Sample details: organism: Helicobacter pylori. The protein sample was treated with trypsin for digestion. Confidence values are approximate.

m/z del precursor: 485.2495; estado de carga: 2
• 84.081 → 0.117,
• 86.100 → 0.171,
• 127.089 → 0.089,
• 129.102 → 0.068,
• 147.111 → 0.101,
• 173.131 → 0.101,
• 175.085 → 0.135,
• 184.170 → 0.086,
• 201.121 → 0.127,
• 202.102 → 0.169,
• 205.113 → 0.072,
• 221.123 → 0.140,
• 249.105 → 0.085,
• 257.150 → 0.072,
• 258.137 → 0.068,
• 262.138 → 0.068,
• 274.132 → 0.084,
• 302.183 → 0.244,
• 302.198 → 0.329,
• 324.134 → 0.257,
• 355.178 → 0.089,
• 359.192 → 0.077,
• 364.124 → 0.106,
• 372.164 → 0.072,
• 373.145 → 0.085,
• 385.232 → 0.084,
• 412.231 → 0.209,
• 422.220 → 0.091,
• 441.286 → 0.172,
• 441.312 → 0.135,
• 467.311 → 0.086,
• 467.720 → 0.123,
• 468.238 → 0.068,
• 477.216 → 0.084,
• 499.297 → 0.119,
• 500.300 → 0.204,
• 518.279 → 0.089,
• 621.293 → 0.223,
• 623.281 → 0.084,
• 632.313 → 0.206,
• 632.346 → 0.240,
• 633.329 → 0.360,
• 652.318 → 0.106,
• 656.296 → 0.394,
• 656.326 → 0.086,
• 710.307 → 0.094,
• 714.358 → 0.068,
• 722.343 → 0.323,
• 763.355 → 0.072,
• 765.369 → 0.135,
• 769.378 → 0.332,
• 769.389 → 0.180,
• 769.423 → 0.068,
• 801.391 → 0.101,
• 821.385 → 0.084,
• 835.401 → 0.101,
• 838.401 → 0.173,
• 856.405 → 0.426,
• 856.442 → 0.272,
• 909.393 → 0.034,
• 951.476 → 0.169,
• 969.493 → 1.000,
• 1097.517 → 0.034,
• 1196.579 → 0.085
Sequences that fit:
- LSLEDHQK, probability 98%
PTMs: none
Molecular formula: C41H68N12O15
Intensity explained: 29%
Cleavages seen: 5 of 7
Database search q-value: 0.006
Order not shown by the fragments: E4-D5, H6-Q7
Fragment annotation:
- 147.11: y_1
- 412.23: y_3
- 656.30: y_5
- 769.39: y_6
- 856.41: y_7
- 201.12: b_2
- 129.10: y_1-H2O
- 838.40: y_7-H2O
- 173.13: a_2
- 969.49: precursor
- 84.08: immonium K-NH3